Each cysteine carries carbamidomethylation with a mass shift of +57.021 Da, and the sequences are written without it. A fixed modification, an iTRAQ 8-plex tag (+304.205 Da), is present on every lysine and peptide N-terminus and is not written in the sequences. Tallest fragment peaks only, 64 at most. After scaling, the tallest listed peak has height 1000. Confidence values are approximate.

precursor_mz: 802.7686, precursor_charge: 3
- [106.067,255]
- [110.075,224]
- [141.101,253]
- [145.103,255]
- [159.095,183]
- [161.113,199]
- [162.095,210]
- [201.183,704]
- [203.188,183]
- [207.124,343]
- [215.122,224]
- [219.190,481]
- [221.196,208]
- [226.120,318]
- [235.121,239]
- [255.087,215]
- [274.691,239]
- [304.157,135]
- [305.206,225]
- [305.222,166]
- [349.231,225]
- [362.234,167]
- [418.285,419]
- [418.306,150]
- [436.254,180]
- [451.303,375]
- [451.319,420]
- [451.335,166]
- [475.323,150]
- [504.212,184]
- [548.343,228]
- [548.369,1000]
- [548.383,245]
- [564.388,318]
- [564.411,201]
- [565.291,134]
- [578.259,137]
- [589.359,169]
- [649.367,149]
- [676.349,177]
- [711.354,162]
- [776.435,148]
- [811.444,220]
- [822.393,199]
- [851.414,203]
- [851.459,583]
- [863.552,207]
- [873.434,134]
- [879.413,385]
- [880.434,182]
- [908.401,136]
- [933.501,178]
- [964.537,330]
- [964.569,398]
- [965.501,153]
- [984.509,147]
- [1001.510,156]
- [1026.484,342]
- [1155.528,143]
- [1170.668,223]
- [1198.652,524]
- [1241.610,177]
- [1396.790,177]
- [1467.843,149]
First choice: MEEQGFESTTVADILK [0.90]
Theoretical neutral mass: 2405.2610 Da
Error: +9.6 ppm
Bonds covered: 9 of 15
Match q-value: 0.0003
Source protein: CBS domain-containing protein (Ahy_B07g087366, A0A444YBV0)
Position in protein: 46-61
Species: Arachis hypogaea
Neutral mass: 2405.284 Da
Order not shown by the fragments: E3-Q4, S8-V11, A12-I14
Peak assignments: y_1 at 451.319, y_2 at 564.411, y_5 at 863.552, b_1 at 436.254, b_2 at 565.291, b_4 at 822.393, b_5 at 879.413, b_6 at 1026.484, b_7 at 1155.528

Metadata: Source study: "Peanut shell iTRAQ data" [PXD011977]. The biological source of the sample is Arachis hypogaea. The sample: run type: fraction series; material: shell; extract: high-pH reversed-phase peptide fraction; itraq channels: mixed treatment conditions. For digestion, trypsin was used. The experiment used TripleTOF 5600 as its mass spectrometer.